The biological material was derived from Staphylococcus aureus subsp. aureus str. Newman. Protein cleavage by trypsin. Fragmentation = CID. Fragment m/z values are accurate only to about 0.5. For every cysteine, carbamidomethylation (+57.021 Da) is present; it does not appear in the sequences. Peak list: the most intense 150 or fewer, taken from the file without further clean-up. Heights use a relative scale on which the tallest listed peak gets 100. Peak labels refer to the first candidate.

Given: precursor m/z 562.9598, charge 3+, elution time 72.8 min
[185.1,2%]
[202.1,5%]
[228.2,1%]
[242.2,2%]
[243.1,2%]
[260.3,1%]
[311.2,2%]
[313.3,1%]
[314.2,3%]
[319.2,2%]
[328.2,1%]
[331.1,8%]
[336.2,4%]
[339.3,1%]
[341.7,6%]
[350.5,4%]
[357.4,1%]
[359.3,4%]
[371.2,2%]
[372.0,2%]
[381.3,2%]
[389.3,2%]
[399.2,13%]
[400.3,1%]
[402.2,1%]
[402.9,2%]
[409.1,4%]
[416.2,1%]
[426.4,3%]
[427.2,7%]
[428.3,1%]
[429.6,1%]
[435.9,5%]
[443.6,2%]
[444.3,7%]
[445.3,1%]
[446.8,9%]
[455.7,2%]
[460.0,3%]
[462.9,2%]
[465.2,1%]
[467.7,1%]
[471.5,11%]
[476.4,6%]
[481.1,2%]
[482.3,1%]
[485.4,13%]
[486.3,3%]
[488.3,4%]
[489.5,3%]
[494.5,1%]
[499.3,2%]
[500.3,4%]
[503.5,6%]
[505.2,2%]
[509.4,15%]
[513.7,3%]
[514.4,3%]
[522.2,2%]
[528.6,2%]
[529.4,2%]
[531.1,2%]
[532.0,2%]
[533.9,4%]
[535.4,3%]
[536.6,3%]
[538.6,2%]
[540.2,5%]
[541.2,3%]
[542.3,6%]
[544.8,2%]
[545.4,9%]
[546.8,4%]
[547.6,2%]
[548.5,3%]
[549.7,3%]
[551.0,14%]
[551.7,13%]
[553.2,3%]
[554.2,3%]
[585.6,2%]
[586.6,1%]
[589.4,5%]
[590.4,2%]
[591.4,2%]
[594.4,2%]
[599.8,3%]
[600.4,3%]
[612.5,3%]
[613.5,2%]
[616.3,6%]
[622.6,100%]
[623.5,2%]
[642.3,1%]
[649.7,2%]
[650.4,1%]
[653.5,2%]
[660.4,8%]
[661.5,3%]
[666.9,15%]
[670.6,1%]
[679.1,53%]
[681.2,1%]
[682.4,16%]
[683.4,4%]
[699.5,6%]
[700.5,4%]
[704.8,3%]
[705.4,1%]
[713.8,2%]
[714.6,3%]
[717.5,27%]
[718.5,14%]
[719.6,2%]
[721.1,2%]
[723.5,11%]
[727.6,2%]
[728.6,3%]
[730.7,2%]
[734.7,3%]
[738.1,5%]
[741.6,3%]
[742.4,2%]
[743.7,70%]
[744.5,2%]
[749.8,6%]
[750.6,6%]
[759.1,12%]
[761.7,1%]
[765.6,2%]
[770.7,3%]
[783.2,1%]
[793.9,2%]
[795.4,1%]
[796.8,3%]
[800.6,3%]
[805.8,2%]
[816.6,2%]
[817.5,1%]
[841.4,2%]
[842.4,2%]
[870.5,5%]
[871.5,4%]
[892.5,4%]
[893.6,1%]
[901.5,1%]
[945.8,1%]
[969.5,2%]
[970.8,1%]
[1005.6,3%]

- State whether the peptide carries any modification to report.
  No, nothing to report.

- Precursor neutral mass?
  Result 1685.858 Da; calc: (m/z − 1.00728) × 3.

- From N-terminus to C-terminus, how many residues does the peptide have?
  Residue count: 14.

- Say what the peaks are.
  - y8(2+), 509.4
- y11(2+) +ILI, 679.1
- y12(2+) +E, 743.7
- b2 +SN, 202.1
- b3 +E, 331.1
- y10(2+) or b11(2+), 622.6

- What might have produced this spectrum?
  1. SNEILIVDDEDRIR, probability 99%

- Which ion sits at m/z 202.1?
  That peak, m/z 202.1, is b2: the first 2 residues (SN), charge 1+.

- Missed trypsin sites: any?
  1 skipped, after R12.